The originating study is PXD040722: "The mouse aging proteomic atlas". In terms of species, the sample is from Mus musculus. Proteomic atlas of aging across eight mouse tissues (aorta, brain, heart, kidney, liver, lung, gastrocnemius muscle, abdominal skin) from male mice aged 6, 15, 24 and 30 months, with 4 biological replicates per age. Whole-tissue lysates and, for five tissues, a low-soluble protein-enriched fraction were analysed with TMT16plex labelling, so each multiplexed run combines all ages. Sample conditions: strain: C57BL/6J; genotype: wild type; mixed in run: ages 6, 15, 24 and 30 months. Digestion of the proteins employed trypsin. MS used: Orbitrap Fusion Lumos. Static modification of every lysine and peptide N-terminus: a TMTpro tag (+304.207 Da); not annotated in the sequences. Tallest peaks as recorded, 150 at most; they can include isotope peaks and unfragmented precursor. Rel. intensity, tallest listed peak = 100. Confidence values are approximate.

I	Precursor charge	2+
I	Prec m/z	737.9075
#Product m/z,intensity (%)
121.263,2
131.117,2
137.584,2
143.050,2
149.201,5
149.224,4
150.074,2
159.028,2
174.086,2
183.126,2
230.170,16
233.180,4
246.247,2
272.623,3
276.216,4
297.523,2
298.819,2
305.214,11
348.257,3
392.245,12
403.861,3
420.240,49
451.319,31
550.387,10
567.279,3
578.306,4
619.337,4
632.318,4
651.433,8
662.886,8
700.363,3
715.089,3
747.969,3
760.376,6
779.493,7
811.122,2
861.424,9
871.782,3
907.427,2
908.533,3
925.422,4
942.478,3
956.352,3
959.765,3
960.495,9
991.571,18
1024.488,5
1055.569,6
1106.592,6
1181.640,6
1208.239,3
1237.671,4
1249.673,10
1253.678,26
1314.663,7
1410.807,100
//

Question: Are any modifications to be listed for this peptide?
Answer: Yes, it has deamidation on N1 and oxidation on M2.

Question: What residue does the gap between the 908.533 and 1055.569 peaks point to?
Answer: The peaks are 147.036 apart, matching methionine (M) with oxidation with residue mass 147.035.

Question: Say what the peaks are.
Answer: cleaved tag (305.214) | a1 (392.245) | b1 (420.240) | y1 (451.319) | y2 (550.387) | b2 (567.279) | b3-CH4SO (632.318) | y3 (651.433) | b4-CH4SO (760.376) | y4 (779.493) | b5-CH4SO (861.424) | y5 (908.533) | b5 (925.422) | b6-CH4SO (960.495) | y6-CH4SO (991.571) | b6 (1024.488) | y6 (1055.569)

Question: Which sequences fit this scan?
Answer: N[Deamidated]M[Oxidation]EQTVK (0.99)

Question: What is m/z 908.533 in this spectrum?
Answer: m/z 908.533 corresponds to y5, i.e. the last 5 residues (EQTVK), charge 1+.

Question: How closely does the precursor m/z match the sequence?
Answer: The mass error is +0.7 ppm, as the calculated m/z is 737.9070.